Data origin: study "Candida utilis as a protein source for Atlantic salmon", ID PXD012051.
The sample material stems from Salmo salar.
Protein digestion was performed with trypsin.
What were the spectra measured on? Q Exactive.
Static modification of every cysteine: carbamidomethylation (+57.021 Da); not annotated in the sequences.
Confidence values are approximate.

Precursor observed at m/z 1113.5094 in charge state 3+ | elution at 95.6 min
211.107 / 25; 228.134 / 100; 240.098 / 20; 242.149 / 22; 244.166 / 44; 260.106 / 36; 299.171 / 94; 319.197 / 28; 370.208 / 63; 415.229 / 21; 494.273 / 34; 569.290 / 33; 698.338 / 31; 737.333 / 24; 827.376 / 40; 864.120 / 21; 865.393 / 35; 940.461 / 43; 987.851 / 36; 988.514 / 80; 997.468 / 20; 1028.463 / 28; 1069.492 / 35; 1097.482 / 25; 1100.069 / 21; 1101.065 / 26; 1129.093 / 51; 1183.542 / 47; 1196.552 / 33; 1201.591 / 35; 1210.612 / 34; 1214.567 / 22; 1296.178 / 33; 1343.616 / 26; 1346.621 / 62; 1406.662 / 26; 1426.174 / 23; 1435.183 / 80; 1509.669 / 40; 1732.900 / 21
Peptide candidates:
- SMQPHGVQYSVEQSGTLYYNELEESYTAK, very strong
Modified residues: none
Calculated monoisotopic mass: 3337.5085 Da
Precursor error: -0.6 ppm
Explained intensity: 36%
Backbone bonds with an ion: 14 of 28
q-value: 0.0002
Protein: ferroxidase (cp, A0A1S3KL83)
Residues whose order the peaks leave open: S1-V7, S10-V11, Q13-L17, S25-Y26, T27-K29
Marked peaks:
319.197 y3
569.290 y5
698.338 y6
827.376 y7
940.461 y8
1069.492 y9
1183.542 y10
1346.621 y11
1509.669 y12
737.333 b7
865.393 b8
1028.463 b9
1214.567 b11
1343.616 b12
1097.482 b10-H2O
1196.552 b11-H2O